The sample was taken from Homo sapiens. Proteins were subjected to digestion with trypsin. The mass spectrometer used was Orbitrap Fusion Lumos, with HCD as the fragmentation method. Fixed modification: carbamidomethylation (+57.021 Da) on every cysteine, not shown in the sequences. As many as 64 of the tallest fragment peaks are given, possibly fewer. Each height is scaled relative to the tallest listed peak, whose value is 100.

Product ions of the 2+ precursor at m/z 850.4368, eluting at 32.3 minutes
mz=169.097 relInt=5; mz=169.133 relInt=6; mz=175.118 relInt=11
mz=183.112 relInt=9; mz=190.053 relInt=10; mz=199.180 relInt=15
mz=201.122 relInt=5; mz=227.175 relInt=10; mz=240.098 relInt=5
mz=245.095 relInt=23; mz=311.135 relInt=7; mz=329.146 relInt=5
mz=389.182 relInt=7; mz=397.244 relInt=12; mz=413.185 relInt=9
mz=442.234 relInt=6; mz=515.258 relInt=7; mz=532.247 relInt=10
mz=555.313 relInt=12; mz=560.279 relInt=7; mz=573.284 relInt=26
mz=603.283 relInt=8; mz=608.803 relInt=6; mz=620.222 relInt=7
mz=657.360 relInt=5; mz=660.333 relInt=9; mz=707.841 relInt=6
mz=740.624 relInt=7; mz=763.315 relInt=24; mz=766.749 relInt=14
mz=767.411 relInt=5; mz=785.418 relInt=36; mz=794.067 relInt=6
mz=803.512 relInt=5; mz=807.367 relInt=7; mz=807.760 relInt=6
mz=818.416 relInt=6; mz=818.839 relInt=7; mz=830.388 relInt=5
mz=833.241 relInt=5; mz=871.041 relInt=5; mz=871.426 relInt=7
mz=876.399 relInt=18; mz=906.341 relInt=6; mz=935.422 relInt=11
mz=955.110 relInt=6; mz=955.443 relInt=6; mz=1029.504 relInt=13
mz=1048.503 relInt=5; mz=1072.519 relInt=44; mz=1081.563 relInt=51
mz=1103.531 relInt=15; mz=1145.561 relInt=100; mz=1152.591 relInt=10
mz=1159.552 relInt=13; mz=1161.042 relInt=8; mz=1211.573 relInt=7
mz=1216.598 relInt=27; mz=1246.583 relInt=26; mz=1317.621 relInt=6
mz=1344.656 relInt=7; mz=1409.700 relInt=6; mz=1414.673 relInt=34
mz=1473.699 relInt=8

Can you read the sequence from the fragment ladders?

Precursor m/z = 850.4368, charge = 2+, neutral mass = 1698.859 Da.

y ladder (C-terminus first), start = water + proton (19.018):
y1 175.118: +156.100 = R
y 660.333: +485.215 = residues left unassigned
y 807.367: +147.034 = M(+15.99)
y 935.422: +128.055 = Q
y 1048.503: +113.081 = L/I
y 1145.561: +97.058 = P
y 1216.598: +71.037 = A
y 1344.656: +128.058 = Q
y 1473.699: +129.043 = E
Remainder from the last y ion to MH+: 226.17 = tentatively L/I + L/I

b ions in order from the N-terminus, measured from a proton (1.007):
b2 227.175: +226.168 = tentatively L/I + L/I
b 555.313: +328.138 = residues left unassigned

Combined: [gap 226.168]EQAPLQM(+15.99)[gap 485.215]R. These steps give only the mass of each gap. Leu and Ile weigh the same, so both are written L.

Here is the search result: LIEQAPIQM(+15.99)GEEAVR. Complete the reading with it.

LI accounts for the 226.168 gap (calc. 226.168).
GEEAV accounts for the 485.215 gap (calc. 485.212).
Total: 1698.861 Da calculated, 1698.859 Da from the precursor.

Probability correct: 99%
Fragment ions: 175.118 (y1+), 199.180 (a2+), 227.175 (b2+), 311.135 (internal EQA-H2O), 329.146 (internal EQA), 389.182 (internal IQM(+15.99)), 555.313 (b5+), 573.284 (y10++), 608.803 (y11++), 660.333 (y6+), 807.367 (y7+), 871.426 (y8-CH4SO+), 935.422 (y8+), 1048.503 (y9+), 1081.563 (y10-CH4SO+), 1145.561 (y10+), 1216.598 (y11+), 1344.656 (y12+), 1409.700 (y13-CH4SO+), 1473.699 (y13+)